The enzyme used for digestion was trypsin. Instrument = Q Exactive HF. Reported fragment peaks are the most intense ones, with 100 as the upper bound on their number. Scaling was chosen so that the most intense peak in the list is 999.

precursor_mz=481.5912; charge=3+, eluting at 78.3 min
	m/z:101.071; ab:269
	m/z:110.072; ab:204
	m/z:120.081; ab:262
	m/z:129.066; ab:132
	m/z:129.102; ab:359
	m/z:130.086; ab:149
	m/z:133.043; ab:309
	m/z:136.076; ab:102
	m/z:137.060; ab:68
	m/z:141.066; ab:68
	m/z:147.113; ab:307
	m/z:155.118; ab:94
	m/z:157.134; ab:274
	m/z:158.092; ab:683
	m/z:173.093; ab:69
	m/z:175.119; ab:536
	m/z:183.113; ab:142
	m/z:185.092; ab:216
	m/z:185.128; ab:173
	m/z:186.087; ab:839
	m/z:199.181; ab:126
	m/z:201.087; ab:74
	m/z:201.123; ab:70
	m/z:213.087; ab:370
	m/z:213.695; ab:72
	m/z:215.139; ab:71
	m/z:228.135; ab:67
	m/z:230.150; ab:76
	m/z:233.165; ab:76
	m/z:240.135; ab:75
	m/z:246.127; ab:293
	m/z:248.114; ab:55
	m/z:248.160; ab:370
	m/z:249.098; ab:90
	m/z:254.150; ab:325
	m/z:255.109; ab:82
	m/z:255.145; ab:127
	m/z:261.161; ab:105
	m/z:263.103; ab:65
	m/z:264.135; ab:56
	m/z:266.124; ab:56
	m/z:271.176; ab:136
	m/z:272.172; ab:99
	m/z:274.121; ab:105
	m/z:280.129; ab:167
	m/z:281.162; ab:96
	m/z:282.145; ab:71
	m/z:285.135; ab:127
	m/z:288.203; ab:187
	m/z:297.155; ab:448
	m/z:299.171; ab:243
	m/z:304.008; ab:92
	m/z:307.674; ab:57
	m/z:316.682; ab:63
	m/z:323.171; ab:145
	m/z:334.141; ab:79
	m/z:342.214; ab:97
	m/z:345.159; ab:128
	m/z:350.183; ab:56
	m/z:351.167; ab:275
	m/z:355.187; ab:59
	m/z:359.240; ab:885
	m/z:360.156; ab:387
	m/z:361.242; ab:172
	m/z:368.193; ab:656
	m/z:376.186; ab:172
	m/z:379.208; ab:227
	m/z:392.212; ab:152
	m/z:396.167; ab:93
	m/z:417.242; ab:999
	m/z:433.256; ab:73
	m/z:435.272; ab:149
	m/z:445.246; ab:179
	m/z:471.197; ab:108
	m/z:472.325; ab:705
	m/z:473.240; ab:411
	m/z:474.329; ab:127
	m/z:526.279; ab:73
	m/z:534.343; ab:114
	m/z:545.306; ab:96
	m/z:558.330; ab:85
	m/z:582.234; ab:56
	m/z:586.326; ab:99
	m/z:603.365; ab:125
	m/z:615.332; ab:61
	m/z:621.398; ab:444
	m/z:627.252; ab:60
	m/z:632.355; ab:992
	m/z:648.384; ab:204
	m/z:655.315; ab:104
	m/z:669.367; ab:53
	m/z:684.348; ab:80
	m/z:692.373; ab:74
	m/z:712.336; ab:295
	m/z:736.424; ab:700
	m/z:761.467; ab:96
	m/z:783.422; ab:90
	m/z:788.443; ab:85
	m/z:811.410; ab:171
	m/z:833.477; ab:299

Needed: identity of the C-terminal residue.
R = arginine.

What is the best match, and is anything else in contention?
IQHFEGVC(+57.02)IAIR
Confidence in the match: confident

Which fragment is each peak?
immonium Q = 101.071 | immonium H = 110.072 | immonium F = 120.081 | immonium C(cam) = 133.043 | y1-17 = 158.092 | y1 = 175.119 | y2-17 = 271.176 | y2 = 288.203 | y5^2 = 316.682 | FEG internal = 334.141 | y3-17 = 342.214 | C(+57.02)IA internal = 345.159 | y3 = 359.240 | b3 = 379.208 | HFEG internal = 471.197 | y4 = 472.325 | b4 = 526.279 | y5-17 = 615.332 | y5 = 632.355 | b5 = 655.315 | a6 = 684.348 | b6 = 712.336 | y7 = 788.443 | b7 = 811.410